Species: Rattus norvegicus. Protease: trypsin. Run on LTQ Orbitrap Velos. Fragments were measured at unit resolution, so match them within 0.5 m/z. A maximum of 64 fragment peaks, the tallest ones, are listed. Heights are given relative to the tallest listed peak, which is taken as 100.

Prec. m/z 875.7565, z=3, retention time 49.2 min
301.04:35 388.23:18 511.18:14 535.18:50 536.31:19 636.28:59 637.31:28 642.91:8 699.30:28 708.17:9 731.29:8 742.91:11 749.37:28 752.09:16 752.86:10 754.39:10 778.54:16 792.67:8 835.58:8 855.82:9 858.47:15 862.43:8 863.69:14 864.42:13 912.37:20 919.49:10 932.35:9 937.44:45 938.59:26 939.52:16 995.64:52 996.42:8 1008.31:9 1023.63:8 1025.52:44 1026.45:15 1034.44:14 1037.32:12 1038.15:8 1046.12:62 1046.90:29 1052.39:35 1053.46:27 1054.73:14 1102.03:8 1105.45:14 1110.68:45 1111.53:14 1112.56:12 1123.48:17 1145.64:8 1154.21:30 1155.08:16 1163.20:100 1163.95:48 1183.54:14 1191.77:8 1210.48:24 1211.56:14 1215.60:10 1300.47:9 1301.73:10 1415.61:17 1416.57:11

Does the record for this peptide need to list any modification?
No modifications to list.

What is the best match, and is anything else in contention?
{"LPSNVDQSALSCSLSADGMLTFSGPK": 0.99}

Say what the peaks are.
301.04 y3; 388.23 y4; 535.18 y5; 636.28 y6; 749.37 y7; 937.44 y9; 1052.39 y10; 1123.48 y11; 1210.48 y12; 511.18 b5; 754.39 b7; 912.37 b9; 1025.52 b10; 1215.60 b12; 1415.61 b14; 708.17 b14^2; 752.09 b15^2; 995.64 b20^2; 1046.12 b21^2; 1163.20 b23^2; 1191.77 b24^2; 862.43 y8-H2O; 919.49 y9-H2O; 1034.44 y10-H2O; 1105.45 y11-H2O; 642.91 b13-H2O^2; 699.30 b14-H2O^2; 742.91 b15-H2O^2; 778.54 b16-H2O^2; 864.42 b18-H2O^2; 1110.68 b22-H2O^2; 1154.21 b23-H2O^2; 536.31 y5 isotope; 637.31 y6 isotope; 938.59 y9 isotope; 1026.45 b10 isotope; 1053.46 y10 isotope; 1211.56 y12 isotope; 1416.57 b14 isotope

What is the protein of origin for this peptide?
Alpha-crystallin A chain (Cryaa, P24623), residues 143 to 168.

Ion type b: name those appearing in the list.
b5, b7, b9, b10, b12, b14, b15, b20, b21, b23 and b24.

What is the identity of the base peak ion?
m/z 1163.20 is b23^2: the first 23 residues (LPSNVDQSALSCSLSADGMLTFS), charge 2+.